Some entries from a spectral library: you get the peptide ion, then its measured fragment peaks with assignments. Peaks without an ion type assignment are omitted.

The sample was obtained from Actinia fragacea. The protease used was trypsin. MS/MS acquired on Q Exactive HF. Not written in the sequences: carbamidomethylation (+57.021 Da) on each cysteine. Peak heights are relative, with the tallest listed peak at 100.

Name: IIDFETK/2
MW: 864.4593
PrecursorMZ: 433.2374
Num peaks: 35
101.107 1 immonium K
102.055 2 immonium E
120.081 15 immonium F
129.102 20 y1-H2O
130.086 9 y1-NH3
147.112 21 y1
199.180 100 a2
201.123 5 internal ID-CO
213.087 3 internal ET-H2O
227.175 14 b2
229.118 6 internal ID
230.149 12 y2-H2O
231.097 4 internal ET
235.107 23 internal DF-CO
248.160 70 y2
249.123 3 internal FE-CO
263.102 23 internal DF
277.117 7 internal FE
342.201 3 b3
359.191 20 y3-H2O
360.154 1 internal FET-H2O
374.133 2 internal DFE-H2O
376.186 5 internal IDF
377.203 13 y3
378.165 4 internal FET
392.144 19 internal DFE
493.193 7 internal DFET
505.227 4 internal IDFE
506.262 4 y4-H2O
524.270 34 y4
621.287 7 y5-H2O
622.275 3 y5-NH3
639.296 96 y5
734.367 4 y6-H2O
752.380 53 y6
Estimated confidence: 99%

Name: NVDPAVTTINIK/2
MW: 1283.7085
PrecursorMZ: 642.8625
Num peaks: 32
129.102 5 y1-H2O
141.102 14 internal PA-CO
147.112 5 y1
169.096 26 internal PA
185.091 4 internal DP-CO
186.123 100 a2
197.091 11 b2-NH3
213.086 5 internal DP
214.117 50 b2
215.102 2 internal VD
215.138 4 internal TI
260.196 3 y2
268.164 7 internal PAV
284.123 17 internal DPA
311.134 3 b3-H2O
312.117 11 b3-NH3
329.144 17 b3
357.211 12 y3-NH3
369.211 2 internal PAVT
374.237 12 y3
383.190 8 internal VDPA
430.226 4 internal TTIN
470.258 3 internal PAVTT
478.789 14 y9++
487.321 9 y4
583.341 3 internal PAVTTI
588.367 12 y5
689.415 36 y6
788.483 21 y7
859.520 12 y8
956.572 64 y9
1071.600 33 y10
Estimated confidence: 99%

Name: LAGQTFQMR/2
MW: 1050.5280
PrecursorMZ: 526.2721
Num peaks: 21
101.071 21 immonium Q
120.080 28 immonium F
129.065 11 internal AG
157.133 60 a2
175.118 23 y1
185.127 35 b2
186.086 14 internal GQ
249.122 5 internal TF
289.131 5 y2-NH3
306.158 11 y2
377.178 5 internal QTF
396.693 6 y6-H2O++
425.203 5 y7-H2O++
434.216 11 y3
581.283 27 y4
682.330 61 y5
793.356 6 y6-NH3
810.386 7 y6
850.379 11 y7-NH3
867.409 100 y7
938.442 51 y8
Estimated confidence: 99%

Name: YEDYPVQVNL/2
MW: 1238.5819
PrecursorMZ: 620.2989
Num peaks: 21
101.071 40 immonium Q
132.101 22 y1
136.075 97 immonium Y
228.133 32 y2-H2O
229.117 55 y2-NH3
246.144 49 y2
265.117 39 a2
293.112 33 b2
325.185 100 internal PVQ
345.211 11 y3
376.148 10 internal DYP
408.138 87 b3
424.253 23 internal PVQV
488.248 8 internal YPVQ
505.193 17 internal EDYP
543.204 23 a4
571.200 22 b4
668.253 37 b5
669.388 17 y6
767.319 23 b6
895.378 17 b7
Estimated confidence: 99%